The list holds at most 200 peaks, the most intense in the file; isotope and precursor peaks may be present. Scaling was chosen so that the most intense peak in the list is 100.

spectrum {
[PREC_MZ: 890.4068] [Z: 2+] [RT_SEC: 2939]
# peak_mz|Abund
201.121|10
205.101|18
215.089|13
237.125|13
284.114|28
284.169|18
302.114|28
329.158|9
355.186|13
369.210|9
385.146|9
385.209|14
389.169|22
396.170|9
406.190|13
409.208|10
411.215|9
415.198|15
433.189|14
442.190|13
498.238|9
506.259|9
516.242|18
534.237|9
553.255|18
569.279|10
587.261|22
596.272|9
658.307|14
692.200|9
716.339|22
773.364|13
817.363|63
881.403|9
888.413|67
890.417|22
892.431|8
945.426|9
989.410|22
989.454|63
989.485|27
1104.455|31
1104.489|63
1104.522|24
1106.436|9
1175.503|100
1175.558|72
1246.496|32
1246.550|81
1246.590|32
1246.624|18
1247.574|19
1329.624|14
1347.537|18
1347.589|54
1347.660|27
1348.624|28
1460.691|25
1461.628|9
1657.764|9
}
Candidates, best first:
  MTSLTAADTATYFC(cam)AR (0.99)
Molecular formula: C75H118N20O26S2; Error: +1.3 ppm; Intensity explained: 49%; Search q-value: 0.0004; Order not fixed by the main ion series: M1-S3, T11-Y12, C14-R16
Identified fragments:
y10 1175.503
y11 1246.550
y7 888.413
y6 817.363
y8 989.454
y9 1104.489
y12 1347.589
b3-H2O 302.114
y13 1460.691
int. DTAT 389.169
y4 553.255
a2 205.101
b5-H2O 516.242
b4-H2O 415.198
b8-H2O 773.364
b2-H2O 215.089
y3 406.190
precursor-H2O^2 881.403
b10-H2O 945.426

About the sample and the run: The protease used was trypsin.